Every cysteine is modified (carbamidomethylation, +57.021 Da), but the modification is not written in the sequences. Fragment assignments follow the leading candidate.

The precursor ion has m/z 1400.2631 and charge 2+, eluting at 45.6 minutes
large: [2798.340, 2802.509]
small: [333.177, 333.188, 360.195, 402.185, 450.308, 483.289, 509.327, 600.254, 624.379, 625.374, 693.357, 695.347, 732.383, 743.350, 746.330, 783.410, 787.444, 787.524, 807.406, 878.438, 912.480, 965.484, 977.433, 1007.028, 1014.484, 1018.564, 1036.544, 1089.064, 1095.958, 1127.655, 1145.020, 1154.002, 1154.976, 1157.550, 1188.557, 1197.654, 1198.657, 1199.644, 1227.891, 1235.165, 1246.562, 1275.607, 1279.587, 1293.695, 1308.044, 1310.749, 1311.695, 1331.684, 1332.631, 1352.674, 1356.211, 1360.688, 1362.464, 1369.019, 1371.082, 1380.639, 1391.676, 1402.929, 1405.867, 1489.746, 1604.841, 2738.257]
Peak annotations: {"b6": 624.38, "y7": 693.36, "b7": 787.44, "y8": 807.41, "y9": 878.44, "y10": 965.48, "y20^2": 1007.03, "b11": 1197.65, "b12-NH3": 1293.70, "b12": 1310.75, "y15": 1489.75}
Plausible peptides:
1. TLPIAQYPEIALPQVSISANYPGASAK: fairly confident, 90%
Formula: C128H203N31O39
Matched intensity: 12%
Bond coverage: 8 of 26
Protein: Efflux pump membrane transporter (acrB2, A0A0H3C4R5)
Position in protein: 30-56
Taxon: Caulobacter vibrioides
Precursor neutral mass: 2798.512 Da
Stretches of unproven order: T1-Q6, P8-A11, P13-I17, Y21-K27

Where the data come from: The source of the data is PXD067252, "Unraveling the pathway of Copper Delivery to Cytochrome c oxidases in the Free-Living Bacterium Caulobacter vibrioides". The sample comes from Caulobacter vibrioides NA1000. Digestion protease: trypsin. Spectra from timsTOF Pro.